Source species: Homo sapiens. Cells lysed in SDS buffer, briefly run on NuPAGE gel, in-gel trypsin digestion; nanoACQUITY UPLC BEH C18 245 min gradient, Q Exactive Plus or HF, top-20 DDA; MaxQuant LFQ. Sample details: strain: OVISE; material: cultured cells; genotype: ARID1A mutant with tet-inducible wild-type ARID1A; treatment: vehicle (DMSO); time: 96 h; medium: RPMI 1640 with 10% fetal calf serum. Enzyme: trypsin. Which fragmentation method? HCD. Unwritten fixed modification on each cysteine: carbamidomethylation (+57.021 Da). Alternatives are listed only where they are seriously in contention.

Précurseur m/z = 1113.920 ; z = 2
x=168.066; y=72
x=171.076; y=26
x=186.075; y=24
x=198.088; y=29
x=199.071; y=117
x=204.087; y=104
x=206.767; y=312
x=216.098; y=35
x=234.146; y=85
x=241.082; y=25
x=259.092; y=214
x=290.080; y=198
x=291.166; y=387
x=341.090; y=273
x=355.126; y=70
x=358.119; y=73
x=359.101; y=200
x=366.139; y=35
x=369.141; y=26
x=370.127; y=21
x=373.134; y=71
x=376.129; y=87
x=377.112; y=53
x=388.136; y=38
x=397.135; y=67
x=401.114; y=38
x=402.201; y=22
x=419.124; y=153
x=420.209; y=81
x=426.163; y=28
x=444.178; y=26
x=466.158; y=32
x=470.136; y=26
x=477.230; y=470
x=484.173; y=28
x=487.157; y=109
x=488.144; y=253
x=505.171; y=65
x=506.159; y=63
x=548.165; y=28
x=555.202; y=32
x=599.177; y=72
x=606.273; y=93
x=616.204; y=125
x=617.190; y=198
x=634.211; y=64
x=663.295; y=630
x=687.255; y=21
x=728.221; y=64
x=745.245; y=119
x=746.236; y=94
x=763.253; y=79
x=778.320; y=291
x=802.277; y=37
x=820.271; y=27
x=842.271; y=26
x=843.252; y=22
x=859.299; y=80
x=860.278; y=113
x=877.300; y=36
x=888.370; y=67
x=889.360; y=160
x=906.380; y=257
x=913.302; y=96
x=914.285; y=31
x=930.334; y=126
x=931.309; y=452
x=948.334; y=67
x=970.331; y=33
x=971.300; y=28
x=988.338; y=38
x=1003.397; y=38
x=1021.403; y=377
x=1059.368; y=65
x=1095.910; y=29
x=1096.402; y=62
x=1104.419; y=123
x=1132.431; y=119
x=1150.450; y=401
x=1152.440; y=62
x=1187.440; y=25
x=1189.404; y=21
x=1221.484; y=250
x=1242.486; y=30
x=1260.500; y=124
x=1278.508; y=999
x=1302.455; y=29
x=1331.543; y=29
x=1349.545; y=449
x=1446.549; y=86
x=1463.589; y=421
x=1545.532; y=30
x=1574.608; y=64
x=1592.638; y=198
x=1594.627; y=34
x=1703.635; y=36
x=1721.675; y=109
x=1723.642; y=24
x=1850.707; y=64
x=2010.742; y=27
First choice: QSCEEENAGAEDQDGEGEGSK via the M+1 peak 90%
Calculated mass: 2224.8298 Da | Intensity explained: 84% | Bonds covered: 18 of 20 | Taxon: Homo sapiens
Explained peaks: 198.088 [b2-H2O] | 199.071 [b2-NH3] | 216.098 [b2] | 234.146 [y2] | 241.082 [int EE-H2O] | 259.092 [int EE] | 290.080 [int CE] | 291.166 [y3] | 355.126 [int EEN-H2O] | 358.119 [b3-H2O] | 359.101 [b3-NH3] | 370.127 [int EEE-H2O] | 373.134 [int EEN] | 376.129 [b3] | 377.112 [int SCE] | 388.136 [int EEE] | 401.114 [int CEE-H2O] | 402.201 [y4-H2O] | 419.124 [int CEE] | 420.209 [y4] | 477.230 [y5] | 487.157 [b4-H2O] | 488.144 [b4-NH3] | 505.171 [b4] | 506.159 [int SCEE] | 548.165 [int CEEE] | 606.273 [y6] | 616.204 [b5-H2O] | 617.190 [b5-NH3] | 634.211 [b5] | 663.295 [y7] | 745.245 [b6-H2O] | 746.236 [b6-NH3] | 763.253 [b6] | 778.320 [y8] | 860.278 [b7-NH3] | 877.300 [b7] | 888.370 [y9-H2O] | 889.360 [y9-NH3] | 906.380 [y9] | 930.334 [b8-H2O] | 931.309 [b8-NH3] | 948.334 [b8] | 988.338 [b9-NH3] | 1003.397 [y10-H2O] | 1021.403 [y10] | 1059.368 [b10-NH3] | 1104.419 [parent-H2O++] | 1132.431 [y11-H2O] | 1150.450 [y11] | 1221.484 [y12] | 1260.500 [y13-H2O] | 1278.508 [y13] | 1302.455 [b12-H2O] | 1331.543 [y14-H2O] | 1349.545 [y14] | 1446.549 [y15-NH3] | 1463.589 [y15] | 1545.532 [b14-H2O] | 1574.608 [y16-H2O] | 1592.638 [y16] | 1721.675 [y17] | 1850.707 [y18] | 2010.742 [y19]